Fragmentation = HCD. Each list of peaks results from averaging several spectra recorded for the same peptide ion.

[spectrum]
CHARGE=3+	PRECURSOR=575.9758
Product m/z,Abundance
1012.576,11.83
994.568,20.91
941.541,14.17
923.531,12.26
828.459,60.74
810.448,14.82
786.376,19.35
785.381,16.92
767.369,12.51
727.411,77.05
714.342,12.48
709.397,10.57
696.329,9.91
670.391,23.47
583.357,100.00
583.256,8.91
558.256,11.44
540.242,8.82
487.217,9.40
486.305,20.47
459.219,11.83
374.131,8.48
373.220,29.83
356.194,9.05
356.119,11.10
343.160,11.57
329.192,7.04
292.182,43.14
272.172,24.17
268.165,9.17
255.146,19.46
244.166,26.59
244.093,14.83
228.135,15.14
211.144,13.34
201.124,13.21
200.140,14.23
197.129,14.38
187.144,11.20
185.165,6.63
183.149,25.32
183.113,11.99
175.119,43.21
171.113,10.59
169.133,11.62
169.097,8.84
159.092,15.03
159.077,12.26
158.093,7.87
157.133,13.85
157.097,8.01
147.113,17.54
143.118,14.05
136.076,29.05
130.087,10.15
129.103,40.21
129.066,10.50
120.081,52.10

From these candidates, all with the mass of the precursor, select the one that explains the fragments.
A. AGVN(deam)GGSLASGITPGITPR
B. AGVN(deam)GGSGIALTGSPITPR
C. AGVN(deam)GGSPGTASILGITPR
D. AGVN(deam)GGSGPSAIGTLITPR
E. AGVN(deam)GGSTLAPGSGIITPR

Answer: B

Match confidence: high
Assigned peaks: y1 = 175.119 | y2 = 272.172 | y3 = 373.220 | y4 = 486.305 | y5 = 583.357 | y5^2 = 292.182 | y6 = 670.391 | y7 = 727.411 | y8 = 828.459 | y9 = 941.541 | y10 = 1012.576 | b2 = 129.066 | b3 = 228.135 | b4 = 343.160 | b9 = 714.342 | b10 = 785.381 | y1-17 = 158.093 | y2-17 = 255.146 | y3-17 = 356.194 | y7-18 = 709.397 | y8-18 = 810.448 | y9-18 = 923.531 | y10-18 = 994.568 | b9-18 = 696.329 | b10-18 = 767.369 | a3 = 200.140 | internal GV-28 = 129.103 | internal GI-28 = 143.118 | internal GV = 157.097 | internal TG = 159.077 | internal GI = 171.113 | internal PI-28 = 183.149 | internal PI = 211.144